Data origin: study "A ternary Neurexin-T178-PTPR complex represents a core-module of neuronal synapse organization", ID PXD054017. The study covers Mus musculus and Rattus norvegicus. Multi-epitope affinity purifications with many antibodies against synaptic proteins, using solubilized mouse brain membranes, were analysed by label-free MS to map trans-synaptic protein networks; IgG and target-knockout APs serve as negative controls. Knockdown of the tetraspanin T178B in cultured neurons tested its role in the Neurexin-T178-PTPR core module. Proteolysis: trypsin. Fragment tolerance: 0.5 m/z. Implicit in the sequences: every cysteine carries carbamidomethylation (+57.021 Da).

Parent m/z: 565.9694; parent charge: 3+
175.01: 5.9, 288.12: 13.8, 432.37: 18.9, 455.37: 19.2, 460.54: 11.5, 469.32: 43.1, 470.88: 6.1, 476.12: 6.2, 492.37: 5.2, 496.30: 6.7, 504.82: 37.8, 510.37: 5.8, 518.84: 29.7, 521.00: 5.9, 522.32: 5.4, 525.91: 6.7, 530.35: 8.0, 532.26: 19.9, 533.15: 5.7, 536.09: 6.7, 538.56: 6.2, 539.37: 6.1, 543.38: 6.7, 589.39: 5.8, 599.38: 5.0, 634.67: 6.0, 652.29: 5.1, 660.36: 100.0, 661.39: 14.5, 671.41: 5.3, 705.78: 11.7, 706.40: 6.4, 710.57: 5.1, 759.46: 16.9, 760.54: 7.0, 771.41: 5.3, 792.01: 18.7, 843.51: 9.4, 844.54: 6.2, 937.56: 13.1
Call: IGDFRPNHVVEGTVR
ID confidence: near certain, 99%
Could also be: none in contention
Theoretical neutral mass: 1694.8853 Da
Intensity explained: 55%
Bond coverage: 7 of 14
Neutral mass: 1694.886 Da
Matched peaks: y1 (175.01) | y4 (432.37) | b8-H2O^2 (460.54) | b8^2 (469.32) | b9^2 (518.84) | y5-H2O (543.38) | b5 (589.39) | y6 (660.36) | y12^2 (705.78) | y7 (759.46) | y7 isotope (760.54) | y14^2 (792.01) | b8 (937.56)